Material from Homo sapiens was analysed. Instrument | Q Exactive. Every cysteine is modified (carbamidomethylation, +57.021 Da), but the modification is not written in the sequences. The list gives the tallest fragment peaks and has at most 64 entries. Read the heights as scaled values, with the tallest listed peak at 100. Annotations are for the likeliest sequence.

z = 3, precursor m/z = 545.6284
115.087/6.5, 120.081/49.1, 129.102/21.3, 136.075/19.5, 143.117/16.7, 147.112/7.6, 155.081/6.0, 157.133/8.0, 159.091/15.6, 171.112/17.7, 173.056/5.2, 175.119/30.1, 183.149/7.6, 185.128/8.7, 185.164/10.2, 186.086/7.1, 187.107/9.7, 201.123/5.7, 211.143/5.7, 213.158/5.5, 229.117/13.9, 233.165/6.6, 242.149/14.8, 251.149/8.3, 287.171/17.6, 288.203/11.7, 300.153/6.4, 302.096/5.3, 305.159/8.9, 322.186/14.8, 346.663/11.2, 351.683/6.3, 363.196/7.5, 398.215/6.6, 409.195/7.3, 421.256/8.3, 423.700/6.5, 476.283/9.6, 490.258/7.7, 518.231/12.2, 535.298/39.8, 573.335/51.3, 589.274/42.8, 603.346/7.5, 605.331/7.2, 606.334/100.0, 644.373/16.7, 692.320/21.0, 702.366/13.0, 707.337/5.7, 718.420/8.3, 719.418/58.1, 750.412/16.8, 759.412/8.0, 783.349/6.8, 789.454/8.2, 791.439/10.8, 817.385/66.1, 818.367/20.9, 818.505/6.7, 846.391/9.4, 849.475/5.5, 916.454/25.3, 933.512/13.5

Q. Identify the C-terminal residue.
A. The residue is arginine (R).

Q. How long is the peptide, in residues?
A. The peptide has 15 residues.

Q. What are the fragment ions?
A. imm. F 120.08, int AL-CO 157.13, y1 175.12, int AL 185.13, int VL-CO 185.16, int AN 186.09, int LD-CO 201.12, int VL 213.16, int LD 229.12, int ALD 300.15, y2-NH3 305.16, y2 322.19, b7++ 351.68, b8++ 409.20, y3 421.26, y4 535.30, b6 589.27, y5 606.33, b7 702.37, y6 719.42, b8 817.39, b9 916.45, y8 933.51

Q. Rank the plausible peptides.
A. KCSAAALDVLANVFR
Probability correct: 0.99
Other possibilities: none

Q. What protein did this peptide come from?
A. Transportin-2 (TNPO2, O14787), residues 374 to 388.

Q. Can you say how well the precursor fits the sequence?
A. Calc. m/z 545.6276, error +1.4 ppm.

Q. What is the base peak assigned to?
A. At m/z 606.334: y5, corresponding to the last 5 residues (ANVFR), charge 1+.

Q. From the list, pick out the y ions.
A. y1, y2, y3, y4, y5, y6 and y8.